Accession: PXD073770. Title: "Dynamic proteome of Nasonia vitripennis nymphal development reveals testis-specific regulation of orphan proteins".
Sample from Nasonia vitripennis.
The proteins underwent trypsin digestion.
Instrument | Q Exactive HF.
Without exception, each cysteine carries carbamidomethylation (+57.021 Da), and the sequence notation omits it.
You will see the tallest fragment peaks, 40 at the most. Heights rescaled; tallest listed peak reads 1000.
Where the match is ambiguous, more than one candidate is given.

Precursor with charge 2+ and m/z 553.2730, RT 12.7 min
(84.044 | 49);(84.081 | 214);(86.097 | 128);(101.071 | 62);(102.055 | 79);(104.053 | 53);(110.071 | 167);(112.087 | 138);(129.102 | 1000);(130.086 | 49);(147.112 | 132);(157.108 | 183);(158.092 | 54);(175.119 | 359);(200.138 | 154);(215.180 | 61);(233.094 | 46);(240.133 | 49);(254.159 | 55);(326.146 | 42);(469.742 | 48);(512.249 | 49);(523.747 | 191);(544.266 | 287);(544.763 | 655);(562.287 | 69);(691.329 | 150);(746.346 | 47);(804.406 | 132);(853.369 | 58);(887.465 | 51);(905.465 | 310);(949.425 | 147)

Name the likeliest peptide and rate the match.
RPEEFSGQR
Conf.: 99%
Close rivals: none in contention

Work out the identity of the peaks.
84.044 (imm E-H2O); 101.071 (imm Q); 102.055 (imm E); 112.087 (imm R-NH3); 157.108 (y1-H2O); 158.092 (y1-NH3); 175.119 (y1); 254.159 (b2); 512.249 (b4); 544.266 (precursor-H2O^2+); 544.763 (precursor-NH3^2+); 746.346 (b6); 949.425 (y8)